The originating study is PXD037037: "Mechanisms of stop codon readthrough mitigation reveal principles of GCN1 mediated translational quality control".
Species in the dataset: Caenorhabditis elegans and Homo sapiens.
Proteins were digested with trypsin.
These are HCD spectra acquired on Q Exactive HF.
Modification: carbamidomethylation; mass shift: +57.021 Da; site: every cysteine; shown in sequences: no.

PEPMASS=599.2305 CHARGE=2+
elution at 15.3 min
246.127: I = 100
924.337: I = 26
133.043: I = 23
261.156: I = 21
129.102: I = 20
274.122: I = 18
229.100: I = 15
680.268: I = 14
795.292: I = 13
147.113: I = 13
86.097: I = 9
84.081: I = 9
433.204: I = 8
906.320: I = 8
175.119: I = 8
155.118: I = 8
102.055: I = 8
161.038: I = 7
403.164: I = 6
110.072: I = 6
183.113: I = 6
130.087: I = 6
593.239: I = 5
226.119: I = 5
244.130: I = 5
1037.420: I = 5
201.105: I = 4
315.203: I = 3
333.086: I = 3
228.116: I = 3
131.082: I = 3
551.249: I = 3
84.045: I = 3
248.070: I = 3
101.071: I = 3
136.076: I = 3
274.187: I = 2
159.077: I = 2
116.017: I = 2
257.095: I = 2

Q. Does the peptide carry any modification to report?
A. No, there is none to report.

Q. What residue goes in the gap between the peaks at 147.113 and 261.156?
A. Spacing 114.043 -> asparagine (N), residue mass 114.043.

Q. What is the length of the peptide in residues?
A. The peptide is 10 residues long.

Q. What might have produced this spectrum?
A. CLEDSCGDNK 99%

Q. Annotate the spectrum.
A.
m/z 147.113: y1 +K
m/z 261.156: y2 +N
m/z 433.204: y4 +GD
m/z 593.239: y5 +C
m/z 680.268: y6 +S
m/z 795.292: y7 +D
m/z 924.337: y8 +E
m/z 1037.420: y9 +L
m/z 274.122: b2 +CL
m/z 403.164: b3 +E
m/z 129.102: y1-H2O
m/z 130.087: y1-NH3
m/z 244.130: y2-NH3
m/z 906.320: y8-H2O
m/z 133.043: a1
m/z 246.127: a2
m/z 248.070: int(SC)
m/z 333.086: int(CGD)
m/z 84.045: immonium E-H2O
m/z 84.081: immonium K-NH3
m/z 86.097: immonium L/I
m/z 102.055: immonium E

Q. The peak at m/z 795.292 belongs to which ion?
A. Identity of m/z 795.292: y7 - the last 7 residues (DSCGDNK), charge 1+.

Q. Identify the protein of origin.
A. Asparagine synthetase [glutamine-hydrolyzing] (asns-2, Q21463, Caenorhabditis elegans), residues 166 to 175.